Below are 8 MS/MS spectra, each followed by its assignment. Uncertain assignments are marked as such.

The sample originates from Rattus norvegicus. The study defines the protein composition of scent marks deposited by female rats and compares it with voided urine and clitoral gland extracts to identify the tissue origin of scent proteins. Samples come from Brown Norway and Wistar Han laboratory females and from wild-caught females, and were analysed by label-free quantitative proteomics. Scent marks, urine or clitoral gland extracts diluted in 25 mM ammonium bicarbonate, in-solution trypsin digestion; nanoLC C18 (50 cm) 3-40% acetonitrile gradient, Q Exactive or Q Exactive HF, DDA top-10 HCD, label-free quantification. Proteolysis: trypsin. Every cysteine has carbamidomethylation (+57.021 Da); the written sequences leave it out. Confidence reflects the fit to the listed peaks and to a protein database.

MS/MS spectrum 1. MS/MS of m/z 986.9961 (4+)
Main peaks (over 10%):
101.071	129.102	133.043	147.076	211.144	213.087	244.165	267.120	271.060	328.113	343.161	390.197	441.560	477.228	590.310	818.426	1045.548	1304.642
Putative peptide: VGSTCLVSGWGSTKPLISELPDDLQCVNIDLLSNEK
Assignment confidence: possible, 60%
Competing matches: none found
Peak assignments:
328.113: int. PDD
477.228: y4
1045.548: y9
818.426: y7
133.043: immonium C(cam)
129.102: a2
211.144: int. PL
590.310: y5
390.197: y3
1304.642: y11
101.071: immonium Q
213.087: int. PD
343.161: int. NID

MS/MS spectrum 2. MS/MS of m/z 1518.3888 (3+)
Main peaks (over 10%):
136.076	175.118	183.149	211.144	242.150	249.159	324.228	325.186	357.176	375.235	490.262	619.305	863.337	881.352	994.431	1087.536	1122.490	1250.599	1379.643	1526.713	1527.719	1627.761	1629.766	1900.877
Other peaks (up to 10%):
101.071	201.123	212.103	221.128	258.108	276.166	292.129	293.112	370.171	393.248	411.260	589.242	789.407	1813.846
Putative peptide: IYEDSDSALQLQDFYQEVANPLLSSVTFEYPSNAVEDVTR
Assignment confidence: probable, 90%
Competing matches: none found
Peak assignments:
1087.536: y10
1250.599: y11
375.235: y3
136.076: immonium Y
183.149: int. PL-CO
1627.761: y14
211.144: int. PL
1379.643: y12
175.118: y1
619.305: y5
1527.719: y13 iso1
881.352: b8
490.262: y4
1526.713: y13
249.159: a2
324.228: int. PLL
357.176: int. LQD
242.150: int. LQ
325.186: int. NPL
1900.877: y17
994.431: b9
863.337: b8-H2O
1122.490: b10
789.407: y7
258.108: int. QE
292.129: int. YQ
276.166: y2
411.260: int. PLLS
370.171: int. PSNA
201.123: int. LS
212.103: int. NP
1813.846: y16
293.112: int. YE
101.071: immonium Q

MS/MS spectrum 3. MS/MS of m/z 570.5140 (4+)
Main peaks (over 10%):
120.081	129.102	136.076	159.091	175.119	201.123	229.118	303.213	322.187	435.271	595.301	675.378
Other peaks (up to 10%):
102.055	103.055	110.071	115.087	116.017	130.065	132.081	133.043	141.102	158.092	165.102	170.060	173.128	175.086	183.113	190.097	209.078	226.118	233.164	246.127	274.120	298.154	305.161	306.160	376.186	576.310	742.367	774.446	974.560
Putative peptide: DLFWKGDKDCTGNFCLFR
Assignment confidence: probable, 90%
Competing matches: none found
Peak assignments:
120.081: immonium F
201.123: a2
435.271: y3
175.119: y1
159.091: immonium W
229.118: b2
322.187: y2
595.301: y4
133.043: immonium C(cam)
158.092: y1-NH3
305.161: y2-NH3
742.367: y5
376.186: b3
298.154: y4^2
246.127: int. CL-CO
274.120: int. CL

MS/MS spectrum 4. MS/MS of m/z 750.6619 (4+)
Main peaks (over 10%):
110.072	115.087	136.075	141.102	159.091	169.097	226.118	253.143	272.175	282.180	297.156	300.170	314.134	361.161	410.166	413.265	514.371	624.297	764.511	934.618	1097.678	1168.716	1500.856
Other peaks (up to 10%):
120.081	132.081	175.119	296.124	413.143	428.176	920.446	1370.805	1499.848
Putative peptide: NPSEPVPQAPALWIETTAYGLLHLLLR
Assignment confidence: probable, 90%
Competing matches: none found
Peak assignments:
159.091: immonium W
624.297: b6
934.618: y8
1097.678: y9
282.180: int. PAL
136.075: immonium Y
764.511: y6
297.156: int. PQA
514.371: y4
410.166: b4-H2O
1168.716: y10
110.072: immonium H
314.134: int. PSE
1500.856: y13 iso1
1499.848: y13
1370.805: y12
428.176: b4
920.446: b9
296.124: int. PSE-H2O
175.119: y1

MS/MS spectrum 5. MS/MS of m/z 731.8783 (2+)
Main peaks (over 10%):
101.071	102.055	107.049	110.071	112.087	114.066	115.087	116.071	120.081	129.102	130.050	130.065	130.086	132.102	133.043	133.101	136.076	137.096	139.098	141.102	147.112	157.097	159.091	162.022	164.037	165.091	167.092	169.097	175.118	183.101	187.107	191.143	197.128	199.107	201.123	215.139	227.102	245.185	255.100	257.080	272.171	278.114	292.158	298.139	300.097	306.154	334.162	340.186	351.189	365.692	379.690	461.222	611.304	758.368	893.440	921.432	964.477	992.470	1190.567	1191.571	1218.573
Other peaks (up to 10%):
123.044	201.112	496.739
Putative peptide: no peptide assigned

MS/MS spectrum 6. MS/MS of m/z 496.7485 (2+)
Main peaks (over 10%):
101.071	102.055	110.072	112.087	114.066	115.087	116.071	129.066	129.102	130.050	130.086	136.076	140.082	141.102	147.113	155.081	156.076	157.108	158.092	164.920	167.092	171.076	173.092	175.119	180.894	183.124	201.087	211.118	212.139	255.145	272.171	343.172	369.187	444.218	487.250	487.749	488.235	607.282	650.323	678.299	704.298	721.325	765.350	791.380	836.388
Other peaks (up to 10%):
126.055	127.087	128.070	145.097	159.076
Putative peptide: none found

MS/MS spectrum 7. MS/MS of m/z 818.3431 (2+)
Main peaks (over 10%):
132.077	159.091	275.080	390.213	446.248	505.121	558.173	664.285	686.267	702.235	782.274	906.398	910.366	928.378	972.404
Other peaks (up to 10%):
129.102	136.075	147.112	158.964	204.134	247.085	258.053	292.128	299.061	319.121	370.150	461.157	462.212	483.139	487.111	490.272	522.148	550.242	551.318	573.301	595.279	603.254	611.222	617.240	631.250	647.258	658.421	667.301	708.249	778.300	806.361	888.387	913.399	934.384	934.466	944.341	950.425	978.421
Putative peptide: unassigned

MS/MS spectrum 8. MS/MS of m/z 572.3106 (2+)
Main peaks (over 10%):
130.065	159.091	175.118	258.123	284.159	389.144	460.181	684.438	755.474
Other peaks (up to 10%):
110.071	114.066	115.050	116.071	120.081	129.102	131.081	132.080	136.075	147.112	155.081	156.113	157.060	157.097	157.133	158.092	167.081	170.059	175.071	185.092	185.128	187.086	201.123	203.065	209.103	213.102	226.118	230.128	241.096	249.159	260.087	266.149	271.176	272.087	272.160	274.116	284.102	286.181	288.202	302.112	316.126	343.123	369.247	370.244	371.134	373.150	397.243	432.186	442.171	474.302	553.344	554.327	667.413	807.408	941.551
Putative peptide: unidentified